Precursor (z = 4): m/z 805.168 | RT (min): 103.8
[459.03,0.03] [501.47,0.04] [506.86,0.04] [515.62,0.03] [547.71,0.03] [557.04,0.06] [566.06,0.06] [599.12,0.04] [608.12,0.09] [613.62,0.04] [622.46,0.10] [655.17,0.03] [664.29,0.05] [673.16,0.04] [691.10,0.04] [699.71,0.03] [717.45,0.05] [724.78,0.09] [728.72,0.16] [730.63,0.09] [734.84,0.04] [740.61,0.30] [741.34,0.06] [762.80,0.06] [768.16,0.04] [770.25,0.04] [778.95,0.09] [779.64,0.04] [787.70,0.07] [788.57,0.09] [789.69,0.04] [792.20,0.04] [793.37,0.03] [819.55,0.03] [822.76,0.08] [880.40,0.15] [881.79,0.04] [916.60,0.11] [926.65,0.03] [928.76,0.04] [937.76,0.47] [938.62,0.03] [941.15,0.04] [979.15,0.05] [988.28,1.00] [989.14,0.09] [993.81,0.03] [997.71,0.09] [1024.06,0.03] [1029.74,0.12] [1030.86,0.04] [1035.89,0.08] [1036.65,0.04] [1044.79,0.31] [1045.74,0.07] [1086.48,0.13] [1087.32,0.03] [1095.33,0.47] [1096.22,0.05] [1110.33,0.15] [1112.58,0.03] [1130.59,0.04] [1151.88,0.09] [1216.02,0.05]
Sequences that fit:
  MKDTQLAQITLTDDSTGAIANPIHLSTAYK (prob. 99%)
Modified residues: none; Molecular formula: C139H229N37O48S; Bond coverage: 11 of 29; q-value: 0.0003; Species: Staphylococcus aureus; Neutral mass: 3216.643 Da
Fragment assignments:
[459.03,0.03][?] [501.47,0.04][?] [506.86,0.04][?] [515.62,0.03][?] [547.71,0.03][?] [557.04,0.06][?] [566.06,0.06][?] [599.12,0.04][?] [608.12,0.09][y11++] [613.62,0.04][?] [622.46,0.10][b11++] [655.17,0.03][?] [664.29,0.05][?] [673.16,0.04][?] [691.10,0.04][?] [699.71,0.03][?] [717.45,0.05][b6] [724.78,0.09][?] [728.72,0.16][y14++] [730.63,0.09][b13++ or y21+++] [734.84,0.04][?] [740.61,0.30][?] [741.34,0.06][?] [762.80,0.06][?] [768.16,0.04][?] [770.25,0.04][?] [778.95,0.09][y15++] [779.64,0.04][?] [787.70,0.07][?] [788.57,0.09][b7] [789.69,0.04][b7 13C] [792.20,0.04][?] [793.37,0.03][?] [819.55,0.03][y7] [822.76,0.08][y16++ or b15-H2O++] [880.40,0.15][y17++] [881.79,0.04][?] [916.60,0.11][b8] [926.65,0.03][?] [928.76,0.04][?] [937.76,0.47][y18++] [938.62,0.03][?] [941.15,0.04][?] [979.15,0.05][?] [988.28,1.00][y19++] [989.14,0.09][?] [993.81,0.03][?] [997.71,0.09][?] [1024.06,0.03][?] [1029.74,0.12][y9 or b9] [1030.86,0.04][?] [1035.89,0.08][?] [1036.65,0.04][?] [1044.79,0.31][y20++] [1045.74,0.07][?] [1086.48,0.13][?] [1087.32,0.03][?] [1095.33,0.47][y21++ or b21++] [1096.22,0.05][?] [1110.33,0.15][?] [1112.58,0.03][?] [1130.59,0.04][b10] [1151.88,0.09][y22++] [1216.02,0.05][?]

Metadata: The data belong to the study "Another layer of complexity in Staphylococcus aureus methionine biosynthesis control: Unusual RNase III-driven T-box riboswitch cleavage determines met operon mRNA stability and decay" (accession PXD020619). The sample was obtained from Staphylococcus aureus subsp. aureus str. Newman. Protein digestion was performed with trypsin. Fragmentation mode: CID. Fragment m/z values are accurate only to about 0.5.